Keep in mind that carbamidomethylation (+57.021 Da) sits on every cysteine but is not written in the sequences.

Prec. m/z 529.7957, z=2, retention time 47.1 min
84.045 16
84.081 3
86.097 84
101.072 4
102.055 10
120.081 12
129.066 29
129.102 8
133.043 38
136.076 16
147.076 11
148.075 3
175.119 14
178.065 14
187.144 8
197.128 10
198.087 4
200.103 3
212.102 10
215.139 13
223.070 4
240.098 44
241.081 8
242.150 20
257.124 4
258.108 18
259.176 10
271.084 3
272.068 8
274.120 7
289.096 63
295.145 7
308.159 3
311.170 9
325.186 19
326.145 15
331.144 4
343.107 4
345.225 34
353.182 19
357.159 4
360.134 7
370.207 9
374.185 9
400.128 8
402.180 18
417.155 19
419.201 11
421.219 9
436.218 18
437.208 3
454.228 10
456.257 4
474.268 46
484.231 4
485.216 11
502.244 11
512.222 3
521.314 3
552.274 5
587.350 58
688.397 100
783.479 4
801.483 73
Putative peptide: EQLTLEGIR - firm, 99%
Formula: C45H79N13O16
Backbone bonds with an ion: 6 of 8
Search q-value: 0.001
Observed mass: 1057.577 Da
Residues whose order the peaks leave open: E1-Q2, G7-I8
Assigned peaks:
  175.119 y1
  345.225 y3
  474.268 y4
  587.350 y5
  688.397 y6
  801.483 y7
  258.108 b2
  456.257 y4-H2O
  783.479 y7-H2O
  240.098 b2-H2O
  241.081 b2-NH3
  353.182 b3-H2O
  454.228 b4-H2O
  102.055 a1
  187.144 LT-CO internal
  197.128 LT-H2O internal
  215.139 LT internal
  242.150 QL internal
  84.045 Imm-E-H2O
  86.097 Imm-L/I
  101.072 Imm-Q

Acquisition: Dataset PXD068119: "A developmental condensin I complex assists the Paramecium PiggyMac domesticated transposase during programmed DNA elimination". The sample analysed here came from Paramecium tetraurelia. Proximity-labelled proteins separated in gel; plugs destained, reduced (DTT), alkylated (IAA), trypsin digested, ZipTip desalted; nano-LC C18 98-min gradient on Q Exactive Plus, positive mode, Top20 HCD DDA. The protease used was trypsin.